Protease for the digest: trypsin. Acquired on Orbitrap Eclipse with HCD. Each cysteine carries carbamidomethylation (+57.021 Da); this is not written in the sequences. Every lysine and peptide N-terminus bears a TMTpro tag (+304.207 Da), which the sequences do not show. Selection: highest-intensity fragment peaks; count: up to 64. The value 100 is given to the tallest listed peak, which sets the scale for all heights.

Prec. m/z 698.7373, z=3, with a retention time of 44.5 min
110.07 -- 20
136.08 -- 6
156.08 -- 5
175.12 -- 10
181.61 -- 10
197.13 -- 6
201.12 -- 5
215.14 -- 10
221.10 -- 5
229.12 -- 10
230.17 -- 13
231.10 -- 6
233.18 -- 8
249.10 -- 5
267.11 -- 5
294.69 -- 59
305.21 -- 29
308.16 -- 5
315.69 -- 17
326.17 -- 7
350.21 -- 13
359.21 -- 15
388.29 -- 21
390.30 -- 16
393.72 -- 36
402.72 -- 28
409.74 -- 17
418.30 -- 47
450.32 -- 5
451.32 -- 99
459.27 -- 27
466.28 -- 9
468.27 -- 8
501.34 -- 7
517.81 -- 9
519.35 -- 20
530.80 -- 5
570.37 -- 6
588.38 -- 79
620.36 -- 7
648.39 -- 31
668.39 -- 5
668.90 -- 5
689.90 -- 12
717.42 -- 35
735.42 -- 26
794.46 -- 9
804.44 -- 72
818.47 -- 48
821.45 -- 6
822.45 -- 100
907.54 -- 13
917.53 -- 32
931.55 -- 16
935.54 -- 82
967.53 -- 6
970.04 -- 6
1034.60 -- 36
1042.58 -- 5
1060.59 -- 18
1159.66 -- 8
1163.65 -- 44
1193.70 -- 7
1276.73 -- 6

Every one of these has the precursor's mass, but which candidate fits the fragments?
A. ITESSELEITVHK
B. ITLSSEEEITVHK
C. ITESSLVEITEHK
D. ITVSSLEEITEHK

C, sequence ITESSLVEITEHK.

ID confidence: secure
What each peak is:
- b5, 822.45
- y1, 451.32
- b6, 935.54
- y2, 588.38
- b5-H2O, 804.44
- y2^2, 294.69
- y4, 818.47
- b1, 418.30
- b8, 1163.65
- b7, 1034.60
- y3, 717.42
- b6-H2O, 917.53
- b3, 648.39
- whole tag, 305.21
- b4, 735.42
- imm(H), 110.07
- b2, 519.35
- y6, 1060.59
- y4^2, 409.74
- y5, 931.55
- a1, 390.30
- y3^2, 359.21
- a6, 907.54
- y3-H2O^2, 350.21
- IT internal, 215.14
- VE internal, 229.12
- a5, 794.46
- y5^2, 466.28
- y7, 1159.66
- b2-H2O, 501.34
- IT-H2O internal, 197.13
- TE internal, 231.10
- y2-H2O, 570.37
- b9, 1276.73
- EH internal, 267.11
- EH-H2O internal, 249.10
- SL internal, 201.12
- y6^2, 530.80
- y6-H2O, 1042.58